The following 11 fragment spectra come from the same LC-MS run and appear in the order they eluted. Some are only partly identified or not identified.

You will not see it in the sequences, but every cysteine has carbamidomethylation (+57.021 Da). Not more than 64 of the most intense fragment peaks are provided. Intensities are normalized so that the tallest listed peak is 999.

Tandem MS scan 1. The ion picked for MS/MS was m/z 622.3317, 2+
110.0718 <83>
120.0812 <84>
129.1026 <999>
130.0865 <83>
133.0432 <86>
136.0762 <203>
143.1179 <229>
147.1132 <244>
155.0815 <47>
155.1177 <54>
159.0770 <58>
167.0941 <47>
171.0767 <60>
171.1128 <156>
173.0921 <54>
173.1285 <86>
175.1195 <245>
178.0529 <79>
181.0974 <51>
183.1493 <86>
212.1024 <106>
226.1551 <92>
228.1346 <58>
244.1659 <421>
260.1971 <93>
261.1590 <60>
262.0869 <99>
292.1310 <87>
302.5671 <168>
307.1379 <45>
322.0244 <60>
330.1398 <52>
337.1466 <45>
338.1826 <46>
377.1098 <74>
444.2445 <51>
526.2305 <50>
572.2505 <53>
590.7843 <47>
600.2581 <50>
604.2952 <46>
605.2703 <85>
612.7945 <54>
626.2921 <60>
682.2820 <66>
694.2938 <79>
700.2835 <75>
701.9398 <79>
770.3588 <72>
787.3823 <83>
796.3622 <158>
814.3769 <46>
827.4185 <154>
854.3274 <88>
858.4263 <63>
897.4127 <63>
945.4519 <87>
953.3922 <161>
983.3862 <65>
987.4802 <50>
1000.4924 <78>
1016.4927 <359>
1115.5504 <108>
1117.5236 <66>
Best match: KVASAVDEAEPK (near certain)
Matched intensity: 39% | Bond coverage: 8 of 11 | Precursor neutral mass: 1242.649 Da
Interpreted peaks:
110.0718 <83> = ?
120.0812 <84> = ?
129.1026 <999> = y(1)-18
130.0865 <83> = y(1)-17
133.0432 <86> = ?
136.0762 <203> = ?
143.1179 <229> = ?
147.1132 <244> = y(1)
155.0815 <47> = ?
155.1177 <54> = ?
159.0770 <58> = ?
167.0941 <47> = ?
171.0767 <60> = ?
171.1128 <156> = ?
173.0921 <54> = ?
173.1285 <86> = ?
175.1195 <245> = ?
178.0529 <79> = ?
181.0974 <51> = ?
183.1493 <86> = ?
212.1024 <106> = ?
226.1551 <92> = y(2)-18
228.1346 <58> = ?
244.1659 <421> = y(2)
260.1971 <93> = ?
261.1590 <60> = ?
262.0869 <99> = ?
292.1310 <87> = ?
302.5671 <168> = ?
307.1379 <45> = ?
322.0244 <60> = ?
330.1398 <52> = ?
337.1466 <45> = ?
338.1826 <46> = ?
377.1098 <74> = ?
444.2445 <51> = y(4)
526.2305 <50> = ?
572.2505 <53> = ?
590.7843 <47> = ?
600.2581 <50> = ?
604.2952 <46> = ?
605.2703 <85> = ?
612.7945 <54> = ?
626.2921 <60> = ?
682.2820 <66> = ?
694.2938 <79> = ?
700.2835 <75> = ?
701.9398 <79> = ?
770.3588 <72> = y(7)-17
787.3823 <83> = y(7)
796.3622 <158> = ?
814.3769 <46> = ?
827.4185 <154> = ?
854.3274 <88> = ?
858.4263 <63> = y(8)
897.4127 <63> = ?
945.4519 <87> = y(9)
953.3922 <161> = ?
983.3862 <65> = ?
987.4802 <50> = ?
1000.4924 <78> = b(10)
1016.4927 <359> = y(10)
1115.5504 <108> = y(11)
1117.5236 <66> = ?

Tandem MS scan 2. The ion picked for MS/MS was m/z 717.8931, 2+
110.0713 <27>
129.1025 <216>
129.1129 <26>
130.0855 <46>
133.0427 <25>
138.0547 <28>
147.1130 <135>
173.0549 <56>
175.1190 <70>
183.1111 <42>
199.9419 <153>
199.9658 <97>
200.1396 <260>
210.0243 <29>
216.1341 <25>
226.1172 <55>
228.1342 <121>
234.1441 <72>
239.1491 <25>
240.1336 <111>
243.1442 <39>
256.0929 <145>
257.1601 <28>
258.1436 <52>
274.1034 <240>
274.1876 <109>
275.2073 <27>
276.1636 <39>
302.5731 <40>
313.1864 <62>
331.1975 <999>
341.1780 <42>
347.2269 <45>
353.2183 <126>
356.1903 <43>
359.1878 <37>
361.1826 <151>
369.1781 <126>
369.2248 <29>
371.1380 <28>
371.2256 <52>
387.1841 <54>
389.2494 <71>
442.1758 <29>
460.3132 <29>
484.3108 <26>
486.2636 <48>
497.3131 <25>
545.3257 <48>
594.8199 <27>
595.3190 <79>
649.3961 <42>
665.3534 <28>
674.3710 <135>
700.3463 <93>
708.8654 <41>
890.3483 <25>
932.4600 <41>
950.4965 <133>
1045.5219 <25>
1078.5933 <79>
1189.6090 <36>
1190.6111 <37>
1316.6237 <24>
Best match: unidentified
Precursor neutral mass: 1433.772 Da

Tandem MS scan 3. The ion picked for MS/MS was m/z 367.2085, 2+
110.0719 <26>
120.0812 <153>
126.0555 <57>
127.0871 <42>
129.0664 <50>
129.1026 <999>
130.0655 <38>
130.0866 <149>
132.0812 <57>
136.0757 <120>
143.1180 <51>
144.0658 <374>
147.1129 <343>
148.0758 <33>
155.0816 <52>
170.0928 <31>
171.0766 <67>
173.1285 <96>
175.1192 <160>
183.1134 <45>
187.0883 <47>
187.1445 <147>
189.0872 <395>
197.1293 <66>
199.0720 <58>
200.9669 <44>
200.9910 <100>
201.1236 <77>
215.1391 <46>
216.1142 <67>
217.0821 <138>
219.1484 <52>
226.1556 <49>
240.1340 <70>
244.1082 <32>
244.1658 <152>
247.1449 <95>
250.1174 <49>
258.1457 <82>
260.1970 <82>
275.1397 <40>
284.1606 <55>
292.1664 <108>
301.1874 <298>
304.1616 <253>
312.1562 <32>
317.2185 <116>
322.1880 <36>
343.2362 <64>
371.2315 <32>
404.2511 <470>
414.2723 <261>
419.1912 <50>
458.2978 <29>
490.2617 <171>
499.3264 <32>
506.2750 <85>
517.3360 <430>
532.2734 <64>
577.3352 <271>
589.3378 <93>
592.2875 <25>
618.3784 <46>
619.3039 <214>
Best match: DTLSGLK (very likely)
Matched intensity: 43% | Bond coverage: 6 of 6 | Precursor neutral mass: 732.402 Da
Interpreted peaks:
110.0719 <26> = ?
120.0812 <153> = ?
126.0555 <57> = ?
127.0871 <42> = ?
129.0664 <50> = ?
129.1026 <999> = y(1)-18
130.0655 <38> = ?
130.0866 <149> = y(1)-17
132.0812 <57> = ?
136.0757 <120> = ?
143.1180 <51> = ?
144.0658 <374> = ?
147.1129 <343> = y(1)
148.0758 <33> = ?
155.0816 <52> = ?
170.0928 <31> = ?
171.0766 <67> = ?
173.1285 <96> = ?
175.1192 <160> = ?
183.1134 <45> = ?
187.0883 <47> = ?
187.1445 <147> = ?
189.0872 <395> = a(2)
197.1293 <66> = ?
199.0720 <58> = b(2)-18
200.9669 <44> = ?
200.9910 <100> = ?
201.1236 <77> = ?
215.1391 <46> = ?
216.1142 <67> = ?
217.0821 <138> = b(2)
219.1484 <52> = ?
226.1556 <49> = ?
240.1340 <70> = int. LSG-18
244.1082 <32> = ?
244.1658 <152> = ?
247.1449 <95> = ?
250.1174 <49> = ?
258.1457 <82> = int. LSG
260.1970 <82> = y(2)
275.1397 <40> = ?
284.1606 <55> = ?
292.1664 <108> = ?
301.1874 <298> = ?
304.1616 <253> = ?
312.1562 <32> = b(3)-18
317.2185 <116> = y(3)
322.1880 <36> = ?
343.2362 <64> = ?
371.2315 <32> = int. LSGL
404.2511 <470> = y(4)
414.2723 <261> = ?
419.1912 <50> = ?
458.2978 <29> = ?
490.2617 <171> = ?
499.3264 <32> = y(5)-18
506.2750 <85> = ?
517.3360 <430> = y(5)
532.2734 <64> = ?
577.3352 <271> = ?
589.3378 <93> = ?
592.2875 <25> = ?
618.3784 <46> = y(6)
619.3039 <214> = ?

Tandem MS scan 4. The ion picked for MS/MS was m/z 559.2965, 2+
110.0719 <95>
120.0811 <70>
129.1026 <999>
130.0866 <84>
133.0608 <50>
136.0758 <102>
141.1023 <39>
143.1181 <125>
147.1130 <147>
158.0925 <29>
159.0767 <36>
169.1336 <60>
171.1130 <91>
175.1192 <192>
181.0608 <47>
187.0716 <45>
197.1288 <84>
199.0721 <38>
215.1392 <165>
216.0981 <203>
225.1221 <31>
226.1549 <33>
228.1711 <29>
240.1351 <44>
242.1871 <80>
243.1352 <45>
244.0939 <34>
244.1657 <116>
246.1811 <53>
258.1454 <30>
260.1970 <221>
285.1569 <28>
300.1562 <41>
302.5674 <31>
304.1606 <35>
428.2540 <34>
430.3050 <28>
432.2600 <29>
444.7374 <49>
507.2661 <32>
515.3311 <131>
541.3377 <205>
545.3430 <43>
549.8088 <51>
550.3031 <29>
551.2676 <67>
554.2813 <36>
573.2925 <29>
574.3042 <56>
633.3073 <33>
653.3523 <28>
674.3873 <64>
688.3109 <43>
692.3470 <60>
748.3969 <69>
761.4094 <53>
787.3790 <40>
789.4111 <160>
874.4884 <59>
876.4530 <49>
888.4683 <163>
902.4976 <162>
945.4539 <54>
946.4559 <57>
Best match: SQIDELKER (near certain)
Matched intensity: 18% | Bond coverage: 7 of 8 | Precursor neutral mass: 1116.578 Da
Interpreted peaks:
110.0719 <95> = ?
120.0811 <70> = ?
129.1026 <999> = ?
130.0866 <84> = ?
133.0608 <50> = ?
136.0758 <102> = ?
141.1023 <39> = ?
143.1181 <125> = ?
147.1130 <147> = ?
158.0925 <29> = y(1)-17
159.0767 <36> = ?
169.1336 <60> = ?
171.1130 <91> = ?
175.1192 <192> = y(1)
181.0608 <47> = ?
187.0716 <45> = ?
197.1288 <84> = ?
199.0721 <38> = b(2)-17
215.1392 <165> = ?
216.0981 <203> = b(2)
225.1221 <31> = ?
226.1549 <33> = ?
228.1711 <29> = ?
240.1351 <44> = ?
242.1871 <80> = ?
243.1352 <45> = ?
244.0939 <34> = ?
244.1657 <116> = ?
246.1811 <53> = ?
258.1454 <30> = ?
260.1970 <221> = ?
285.1569 <28> = ?
300.1562 <41> = ?
302.5674 <31> = ?
304.1606 <35> = y(2)
428.2540 <34> = ?
430.3050 <28> = ?
432.2600 <29> = y(3)
444.7374 <49> = ?
507.2661 <32> = y(8)-17^2
515.3311 <131> = ?
541.3377 <205> = ?
545.3430 <43> = y(4)
549.8088 <51> = ?
550.3031 <29> = ?
551.2676 <67> = ?
554.2813 <36> = ?
573.2925 <29> = ?
574.3042 <56> = ?
633.3073 <33> = ?
653.3523 <28> = ?
674.3873 <64> = y(5)
688.3109 <43> = ?
692.3470 <60> = ?
748.3969 <69> = ?
761.4094 <53> = ?
787.3790 <40> = ?
789.4111 <160> = y(6)
874.4884 <59> = ?
876.4530 <49> = ?
888.4683 <163> = ?
902.4976 <162> = y(7)
945.4539 <54> = ?
946.4559 <57> = ?

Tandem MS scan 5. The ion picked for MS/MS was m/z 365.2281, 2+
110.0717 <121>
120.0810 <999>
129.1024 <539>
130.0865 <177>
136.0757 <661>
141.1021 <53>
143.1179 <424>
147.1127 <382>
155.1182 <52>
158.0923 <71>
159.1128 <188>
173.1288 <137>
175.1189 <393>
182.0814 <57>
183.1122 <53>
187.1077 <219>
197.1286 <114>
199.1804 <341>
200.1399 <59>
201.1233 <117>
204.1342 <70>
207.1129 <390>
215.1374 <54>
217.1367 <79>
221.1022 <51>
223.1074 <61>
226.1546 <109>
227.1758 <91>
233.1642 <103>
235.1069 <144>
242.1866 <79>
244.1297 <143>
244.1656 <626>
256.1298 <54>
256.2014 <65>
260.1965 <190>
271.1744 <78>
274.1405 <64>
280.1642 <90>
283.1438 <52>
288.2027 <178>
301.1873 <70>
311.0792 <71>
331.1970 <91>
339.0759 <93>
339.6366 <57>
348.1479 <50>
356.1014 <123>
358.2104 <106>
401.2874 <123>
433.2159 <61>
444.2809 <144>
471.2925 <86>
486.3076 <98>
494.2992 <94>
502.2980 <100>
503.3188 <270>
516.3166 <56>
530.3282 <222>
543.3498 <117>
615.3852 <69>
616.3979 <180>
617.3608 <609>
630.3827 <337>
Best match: VSVSLPK (very likely)
Matched intensity: 25% | Bond coverage: 5 of 6 | Precursor neutral mass: 728.442 Da
Interpreted peaks:
110.0717 <121> = ?
120.0810 <999> = ?
129.1024 <539> = y(1)-18
130.0865 <177> = y(1)-17
136.0757 <661> = ?
141.1021 <53> = ?
143.1179 <424> = ?
147.1127 <382> = y(1)
155.1182 <52> = ?
158.0923 <71> = ?
159.1128 <188> = a(2)
173.1288 <137> = ?
175.1189 <393> = ?
182.0814 <57> = ?
183.1122 <53> = ?
187.1077 <219> = b(2)
197.1286 <114> = ?
199.1804 <341> = ?
200.1399 <59> = ?
201.1233 <117> = ?
204.1342 <70> = ?
207.1129 <390> = ?
215.1374 <54> = ?
217.1367 <79> = ?
221.1022 <51> = ?
223.1074 <61> = ?
226.1546 <109> = y(2)-18
227.1758 <91> = ?
233.1642 <103> = ?
235.1069 <144> = ?
242.1866 <79> = ?
244.1297 <143> = ?
244.1656 <626> = y(2)
256.1298 <54> = ?
256.2014 <65> = ?
260.1965 <190> = ?
271.1744 <78> = ?
274.1405 <64> = ?
280.1642 <90> = ?
283.1438 <52> = ?
288.2027 <178> = ?
301.1873 <70> = ?
311.0792 <71> = ?
331.1970 <91> = ?
339.0759 <93> = ?
339.6366 <57> = ?
348.1479 <50> = ?
356.1014 <123> = ?
358.2104 <106> = ?
401.2874 <123> = ?
433.2159 <61> = ?
444.2809 <144> = y(4)
471.2925 <86> = ?
486.3076 <98> = ?
494.2992 <94> = ?
502.2980 <100> = ?
503.3188 <270> = ?
516.3166 <56> = ?
530.3282 <222> = ?
543.3498 <117> = y(5)
615.3852 <69> = ?
616.3979 <180> = ?
617.3608 <609> = ?
630.3827 <337> = y(6)

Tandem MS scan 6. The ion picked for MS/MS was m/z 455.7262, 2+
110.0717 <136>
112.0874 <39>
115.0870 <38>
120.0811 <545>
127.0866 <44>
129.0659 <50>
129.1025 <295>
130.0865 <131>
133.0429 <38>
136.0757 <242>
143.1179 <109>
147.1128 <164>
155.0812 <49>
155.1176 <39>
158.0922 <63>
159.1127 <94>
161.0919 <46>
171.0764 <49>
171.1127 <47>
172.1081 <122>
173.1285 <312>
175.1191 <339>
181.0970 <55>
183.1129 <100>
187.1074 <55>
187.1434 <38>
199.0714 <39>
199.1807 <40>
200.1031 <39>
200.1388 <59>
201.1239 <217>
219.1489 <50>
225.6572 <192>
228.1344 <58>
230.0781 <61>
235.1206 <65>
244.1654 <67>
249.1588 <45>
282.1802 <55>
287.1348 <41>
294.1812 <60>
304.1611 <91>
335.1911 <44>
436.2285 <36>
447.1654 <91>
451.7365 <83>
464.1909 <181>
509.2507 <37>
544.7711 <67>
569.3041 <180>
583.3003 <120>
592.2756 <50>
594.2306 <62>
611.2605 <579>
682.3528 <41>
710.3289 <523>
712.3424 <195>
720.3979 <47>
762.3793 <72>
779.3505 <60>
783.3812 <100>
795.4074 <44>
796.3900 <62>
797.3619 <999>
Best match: ISVFCER (near certain)
Matched intensity: 55% | Bond coverage: 6 of 6 | Precursor neutral mass: 909.438 Da
Interpreted peaks:
110.0717 <136> = ?
112.0874 <39> = imm R-17
115.0870 <38> = ?
120.0811 <545> = imm F
127.0866 <44> = ?
129.0659 <50> = ?
129.1025 <295> = ?
130.0865 <131> = ?
133.0429 <38> = imm C(cam)
136.0757 <242> = ?
143.1179 <109> = ?
147.1128 <164> = ?
155.0812 <49> = ?
155.1176 <39> = ?
158.0922 <63> = y(1)-17
159.1127 <94> = int. SV-28
161.0919 <46> = ?
171.0764 <49> = ?
171.1127 <47> = ?
172.1081 <122> = ?
173.1285 <312> = a(2)
175.1191 <339> = y(1)
181.0970 <55> = ?
183.1129 <100> = b(2)-18
187.1074 <55> = int. SV
187.1434 <38> = ?
199.0714 <39> = ?
199.1807 <40> = ?
200.1031 <39> = ?
200.1388 <59> = ?
201.1239 <217> = b(2)
219.1489 <50> = ?
225.6572 <192> = ?
228.1344 <58> = ?
230.0781 <61> = ?
235.1206 <65> = ?
244.1654 <67> = ?
249.1588 <45> = ?
282.1802 <55> = b(3)-18
287.1348 <41> = y(2)-17
294.1812 <60> = ?
304.1611 <91> = y(2)
335.1911 <44> = ?
436.2285 <36> = ?
447.1654 <91> = y(3)-17
451.7365 <83> = ?
464.1909 <181> = y(3)
509.2507 <37> = ?
544.7711 <67> = ?
569.3041 <180> = ?
583.3003 <120> = ?
592.2756 <50> = ?
594.2306 <62> = y(4)-17
611.2605 <579> = y(4)
682.3528 <41> = ?
710.3289 <523> = y(5)
712.3424 <195> = ?
720.3979 <47> = ?
762.3793 <72> = ?
779.3505 <60> = y(6)-18
783.3812 <100> = ?
795.4074 <44> = ?
796.3900 <62> = ?
797.3619 <999> = y(6)

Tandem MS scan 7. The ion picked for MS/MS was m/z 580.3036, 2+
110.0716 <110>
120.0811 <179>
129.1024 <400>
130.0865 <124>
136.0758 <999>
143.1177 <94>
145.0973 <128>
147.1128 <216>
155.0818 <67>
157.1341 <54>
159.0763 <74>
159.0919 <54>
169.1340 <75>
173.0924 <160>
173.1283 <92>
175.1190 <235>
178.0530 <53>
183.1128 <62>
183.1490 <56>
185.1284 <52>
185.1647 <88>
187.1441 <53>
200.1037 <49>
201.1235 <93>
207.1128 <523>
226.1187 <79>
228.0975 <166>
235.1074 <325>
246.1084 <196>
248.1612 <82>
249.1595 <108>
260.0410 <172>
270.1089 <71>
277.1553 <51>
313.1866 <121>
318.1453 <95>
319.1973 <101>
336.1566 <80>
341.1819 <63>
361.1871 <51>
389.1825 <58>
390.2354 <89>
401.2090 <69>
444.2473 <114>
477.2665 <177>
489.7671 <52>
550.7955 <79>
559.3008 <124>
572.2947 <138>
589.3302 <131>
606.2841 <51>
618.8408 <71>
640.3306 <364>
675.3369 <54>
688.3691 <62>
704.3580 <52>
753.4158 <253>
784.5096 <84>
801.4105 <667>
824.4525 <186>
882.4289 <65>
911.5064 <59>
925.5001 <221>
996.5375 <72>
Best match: SGTIPDETLAR (likely)
Precursor neutral mass: 1158.593 Da
Interpreted peaks:
110.0716 <110> = ?
120.0811 <179> = ?
129.1024 <400> = ?
130.0865 <124> = ?
136.0758 <999> = ?
143.1177 <94> = ?
145.0973 <128> = ?
147.1128 <216> = ?
155.0818 <67> = ?
157.1341 <54> = ?
159.0763 <74> = ?
159.0919 <54> = ?
169.1340 <75> = ?
173.0924 <160> = ?
173.1283 <92> = ?
175.1190 <235> = y(1)
178.0530 <53> = ?
183.1128 <62> = ?
183.1490 <56> = ?
185.1284 <52> = ?
185.1647 <88> = ?
187.1441 <53> = ?
200.1037 <49> = ?
201.1235 <93> = ?
207.1128 <523> = ?
226.1187 <79> = ?
228.0975 <166> = b(3)-18
235.1074 <325> = ?
246.1084 <196> = b(3)
248.1612 <82> = ?
249.1595 <108> = ?
260.0410 <172> = ?
270.1089 <71> = ?
277.1553 <51> = ?
313.1866 <121> = ?
318.1453 <95> = ?
319.1973 <101> = ?
336.1566 <80> = ?
341.1819 <63> = b(4)-18
361.1871 <51> = ?
389.1825 <58> = ?
390.2354 <89> = ?
401.2090 <69> = y(7)^2
444.2473 <114> = ?
477.2665 <177> = ?
489.7671 <52> = ?
550.7955 <79> = ?
559.3008 <124> = ?
572.2947 <138> = ?
589.3302 <131> = y(5)
606.2841 <51> = ?
618.8408 <71> = ?
640.3306 <364> = ?
675.3369 <54> = ?
688.3691 <62> = ?
704.3580 <52> = y(6)
753.4158 <253> = ?
784.5096 <84> = ?
801.4105 <667> = y(7)
824.4525 <186> = ?
882.4289 <65> = ?
911.5064 <59> = ?
925.5001 <221> = ?
996.5375 <72> = ?

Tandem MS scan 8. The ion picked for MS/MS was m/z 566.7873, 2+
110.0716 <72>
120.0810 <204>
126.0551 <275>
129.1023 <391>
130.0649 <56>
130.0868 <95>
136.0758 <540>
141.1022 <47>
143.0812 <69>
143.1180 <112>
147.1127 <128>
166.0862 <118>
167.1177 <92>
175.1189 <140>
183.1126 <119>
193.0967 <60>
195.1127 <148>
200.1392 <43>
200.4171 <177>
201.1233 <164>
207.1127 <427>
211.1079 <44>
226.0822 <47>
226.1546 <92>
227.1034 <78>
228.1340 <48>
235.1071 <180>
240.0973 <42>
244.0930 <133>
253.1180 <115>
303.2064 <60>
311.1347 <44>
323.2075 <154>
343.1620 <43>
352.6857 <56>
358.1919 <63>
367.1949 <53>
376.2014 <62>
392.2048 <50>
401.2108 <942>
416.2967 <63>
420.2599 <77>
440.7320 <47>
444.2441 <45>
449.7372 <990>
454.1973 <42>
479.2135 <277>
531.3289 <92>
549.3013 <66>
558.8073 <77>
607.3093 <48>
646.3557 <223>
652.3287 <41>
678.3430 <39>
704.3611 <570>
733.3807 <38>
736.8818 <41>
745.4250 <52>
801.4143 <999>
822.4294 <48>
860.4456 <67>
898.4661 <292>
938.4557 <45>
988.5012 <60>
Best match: YAPPPKPESF (near certain)
Matched intensity: 65% | Bond coverage: 7 of 9 | Precursor neutral mass: 1131.560 Da
Interpreted peaks:
110.0716 <72> = ?
120.0810 <204> = imm F
126.0551 <275> = ?
129.1023 <391> = ?
130.0649 <56> = ?
130.0868 <95> = ?
136.0758 <540> = imm Y
141.1022 <47> = ?
143.0812 <69> = ?
143.1180 <112> = ?
147.1127 <128> = ?
166.0862 <118> = y(1)
167.1177 <92> = int. PP-28
175.1189 <140> = ?
183.1126 <119> = ?
193.0967 <60> = ?
195.1127 <148> = int. PP
200.1392 <43> = ?
200.4171 <177> = ?
201.1233 <164> = ?
207.1127 <427> = a(2)
211.1079 <44> = ?
226.0822 <47> = ?
226.1546 <92> = int. PK
227.1034 <78> = int. PE
228.1340 <48> = ?
235.1071 <180> = b(2)
240.0973 <42> = ?
244.0930 <133> = ?
253.1180 <115> = y(2)
303.2064 <60> = ?
311.1347 <44> = ?
323.2075 <154> = int. PPK
343.1620 <43> = ?
352.6857 <56> = y(6)^2
358.1919 <63> = ?
367.1949 <53> = ?
376.2014 <62> = ?
392.2048 <50> = y(7)-18^2
401.2108 <942> = y(7)^2
416.2967 <63> = ?
420.2599 <77> = int. PPPK
440.7320 <47> = b(8)^2
444.2441 <45> = ?
449.7372 <990> = y(8)^2
454.1973 <42> = ?
479.2135 <277> = y(4)
531.3289 <92> = ?
549.3013 <66> = int. PPKPE
558.8073 <77> = ?
607.3093 <48> = y(5)
646.3557 <223> = ?
652.3287 <41> = ?
678.3430 <39> = ?
704.3611 <570> = y(6)
733.3807 <38> = ?
736.8818 <41> = ?
745.4250 <52> = ?
801.4143 <999> = y(7)
822.4294 <48> = ?
860.4456 <67> = ?
898.4661 <292> = y(8)
938.4557 <45> = ?
988.5012 <60> = ?
Probably co-isolated: EVDQIKQDVDDLKR (3+, m/z 567.63): 175.12 is y(1); 416.30 is y(3); 531.33 is y(4); 646.36 is y(5); 745.43 is y(6); 860.45 is y(7); 988.50 is y(8)

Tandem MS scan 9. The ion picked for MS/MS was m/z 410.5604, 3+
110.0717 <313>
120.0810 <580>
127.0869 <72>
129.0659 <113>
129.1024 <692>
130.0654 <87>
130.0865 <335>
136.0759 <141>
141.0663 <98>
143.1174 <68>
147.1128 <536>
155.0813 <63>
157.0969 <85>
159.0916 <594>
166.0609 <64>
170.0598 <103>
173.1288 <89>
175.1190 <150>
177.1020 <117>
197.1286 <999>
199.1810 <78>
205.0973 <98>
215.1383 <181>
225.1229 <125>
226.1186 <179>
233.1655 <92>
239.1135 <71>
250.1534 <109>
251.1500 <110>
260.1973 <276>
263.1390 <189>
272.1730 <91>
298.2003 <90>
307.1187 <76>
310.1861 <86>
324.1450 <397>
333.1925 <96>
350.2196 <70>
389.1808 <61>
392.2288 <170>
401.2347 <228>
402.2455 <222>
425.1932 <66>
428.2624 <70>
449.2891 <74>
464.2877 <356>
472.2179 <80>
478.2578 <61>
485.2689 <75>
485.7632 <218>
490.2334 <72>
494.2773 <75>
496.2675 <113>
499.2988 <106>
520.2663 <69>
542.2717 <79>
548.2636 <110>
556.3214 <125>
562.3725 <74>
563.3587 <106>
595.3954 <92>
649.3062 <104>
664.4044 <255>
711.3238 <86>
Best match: ELWHTVGFIK (near certain)
Matched intensity: 57% | Bond coverage: 7 of 9 | Precursor neutral mass: 1228.659 Da
Interpreted peaks:
110.0717 <313> = imm H
120.0810 <580> = imm F
127.0869 <72> = ?
129.0659 <113> = ?
129.1024 <692> = y(1)-18
130.0654 <87> = ?
130.0865 <335> = y(1)-17
136.0759 <141> = ?
141.0663 <98> = ?
143.1174 <68> = ?
147.1128 <536> = y(1)
155.0813 <63> = ?
157.0969 <85> = int. VG
159.0916 <594> = imm W
166.0609 <64> = ?
170.0598 <103> = ?
173.1288 <89> = ?
175.1190 <150> = ?
177.1020 <117> = int. GF-28
197.1286 <999> = ?
199.1810 <78> = ?
205.0973 <98> = int. GF
215.1383 <181> = a(2)
225.1229 <125> = b(2)-18
226.1186 <179> = ?
233.1655 <92> = ?
239.1135 <71> = int. HT
250.1534 <109> = ?
251.1500 <110> = ?
260.1973 <276> = y(2)
263.1390 <189> = ?
272.1730 <91> = ?
298.2003 <90> = ?
307.1187 <76> = ?
310.1861 <86> = ?
324.1450 <397> = int. WH
333.1925 <96> = ?
350.2196 <70> = ?
389.1808 <61> = ?
392.2288 <170> = y(7)-18^2
401.2347 <228> = y(7)^2
402.2455 <222> = ?
425.1932 <66> = int. WHT
428.2624 <70> = ?
449.2891 <74> = ?
464.2877 <356> = y(4)
472.2179 <80> = ?
478.2578 <61> = ?
485.2689 <75> = y(8)-18^2
485.7632 <218> = y(8)-17^2
490.2334 <72> = ?
494.2773 <75> = y(8)^2
496.2675 <113> = ?
499.2988 <106> = ?
520.2663 <69> = ?
542.2717 <79> = ?
548.2636 <110> = b(4)-18
556.3214 <125> = ?
562.3725 <74> = ?
563.3587 <106> = y(5)
595.3954 <92> = ?
649.3062 <104> = b(5)-18
664.4044 <255> = y(6)
711.3238 <86> = ?
Probably co-isolated: LHVVLIGPGLGR (3+, m/z 410.93): 175.12 is y(1); 251.15 is b(2); 350.22 is b(3); 402.25 is y(4); 449.29 is b(4); 499.30 is y(5); 556.32 is y(6); 562.37 is b(5)

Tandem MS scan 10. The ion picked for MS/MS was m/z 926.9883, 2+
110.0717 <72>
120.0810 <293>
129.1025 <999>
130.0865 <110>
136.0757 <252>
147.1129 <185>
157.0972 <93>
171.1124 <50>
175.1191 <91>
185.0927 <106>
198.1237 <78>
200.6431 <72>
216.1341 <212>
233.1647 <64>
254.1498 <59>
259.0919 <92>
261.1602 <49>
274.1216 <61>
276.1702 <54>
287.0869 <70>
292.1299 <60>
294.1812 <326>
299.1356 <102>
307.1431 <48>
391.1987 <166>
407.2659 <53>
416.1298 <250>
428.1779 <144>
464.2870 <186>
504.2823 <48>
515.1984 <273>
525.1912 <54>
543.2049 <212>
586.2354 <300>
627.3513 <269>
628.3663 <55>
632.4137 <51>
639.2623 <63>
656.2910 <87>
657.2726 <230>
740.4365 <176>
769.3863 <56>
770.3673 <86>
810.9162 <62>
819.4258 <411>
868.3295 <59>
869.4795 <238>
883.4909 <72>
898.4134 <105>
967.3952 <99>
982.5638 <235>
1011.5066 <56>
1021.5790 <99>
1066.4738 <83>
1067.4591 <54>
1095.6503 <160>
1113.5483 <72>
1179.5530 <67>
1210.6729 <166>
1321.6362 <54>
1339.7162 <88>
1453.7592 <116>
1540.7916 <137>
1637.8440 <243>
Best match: unidentified
Precursor neutral mass: 1851.962 Da

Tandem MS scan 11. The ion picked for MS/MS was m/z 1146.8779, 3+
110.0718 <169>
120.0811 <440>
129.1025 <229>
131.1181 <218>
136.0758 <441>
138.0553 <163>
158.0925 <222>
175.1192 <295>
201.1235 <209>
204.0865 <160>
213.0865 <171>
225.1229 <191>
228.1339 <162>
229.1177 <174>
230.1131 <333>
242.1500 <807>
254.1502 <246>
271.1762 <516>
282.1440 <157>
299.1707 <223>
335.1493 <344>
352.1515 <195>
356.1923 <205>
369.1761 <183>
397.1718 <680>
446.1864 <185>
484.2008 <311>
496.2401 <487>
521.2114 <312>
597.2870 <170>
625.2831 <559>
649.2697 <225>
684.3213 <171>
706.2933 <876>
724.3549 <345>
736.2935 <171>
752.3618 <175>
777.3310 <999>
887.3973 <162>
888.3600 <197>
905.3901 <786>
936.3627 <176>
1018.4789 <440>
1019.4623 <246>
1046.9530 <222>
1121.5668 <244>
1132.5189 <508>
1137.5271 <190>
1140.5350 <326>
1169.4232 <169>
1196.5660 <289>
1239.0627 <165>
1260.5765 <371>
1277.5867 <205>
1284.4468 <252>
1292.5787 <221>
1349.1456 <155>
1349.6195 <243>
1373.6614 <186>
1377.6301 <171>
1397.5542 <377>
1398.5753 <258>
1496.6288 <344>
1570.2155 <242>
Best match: no reliable match
Precursor neutral mass: 3437.612 Da

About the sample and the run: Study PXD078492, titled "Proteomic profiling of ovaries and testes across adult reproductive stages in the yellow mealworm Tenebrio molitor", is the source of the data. Derived from Tenebrio molitor. Proteolysis was carried out with trypsin. The mass spectrometer used was Q Exactive HF, with HCD as the fragmentation method.